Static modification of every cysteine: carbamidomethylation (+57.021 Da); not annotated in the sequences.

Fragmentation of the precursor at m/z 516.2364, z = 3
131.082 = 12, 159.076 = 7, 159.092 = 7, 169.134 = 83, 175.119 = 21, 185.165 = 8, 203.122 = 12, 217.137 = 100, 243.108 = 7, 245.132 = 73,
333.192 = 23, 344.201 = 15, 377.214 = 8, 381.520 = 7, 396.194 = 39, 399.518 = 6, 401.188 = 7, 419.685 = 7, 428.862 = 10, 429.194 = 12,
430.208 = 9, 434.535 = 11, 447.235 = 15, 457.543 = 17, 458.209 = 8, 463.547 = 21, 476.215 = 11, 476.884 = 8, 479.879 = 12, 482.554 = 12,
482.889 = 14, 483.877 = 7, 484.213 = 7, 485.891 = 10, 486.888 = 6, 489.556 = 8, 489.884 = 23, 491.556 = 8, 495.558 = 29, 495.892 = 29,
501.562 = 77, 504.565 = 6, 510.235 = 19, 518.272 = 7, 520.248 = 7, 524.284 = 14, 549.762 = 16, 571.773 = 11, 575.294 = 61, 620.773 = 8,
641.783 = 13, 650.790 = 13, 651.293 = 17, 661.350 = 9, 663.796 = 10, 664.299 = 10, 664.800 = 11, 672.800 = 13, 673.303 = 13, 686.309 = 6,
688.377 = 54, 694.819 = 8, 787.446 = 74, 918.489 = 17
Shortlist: {"GTSDFLGLGHFTTR with a calcium ion in place of two protons (+37.947 Da) (unlocalised)": "40%", "anything else": "60%"}
Observed mass: 1545.687 Da
Identified fragments: 131.082: a2; 159.076: b2; 175.119: y1; 377.214: y3; 434.535: y11^3; 463.547: y12^3; 510.235: parent-H2O^3; 524.284: y4; 661.350: y5; 686.309: y12-NH3^2; 694.819: y12^2

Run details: Sample source (organism): Homo sapiens. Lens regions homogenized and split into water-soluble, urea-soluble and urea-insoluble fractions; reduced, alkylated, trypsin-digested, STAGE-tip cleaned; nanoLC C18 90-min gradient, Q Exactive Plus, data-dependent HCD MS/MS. Recorded for this sample: material: lens fiber cells; extract: urea-insoluble fraction. Cleavage enzyme: trypsin. Precursors were fragmented using HCD.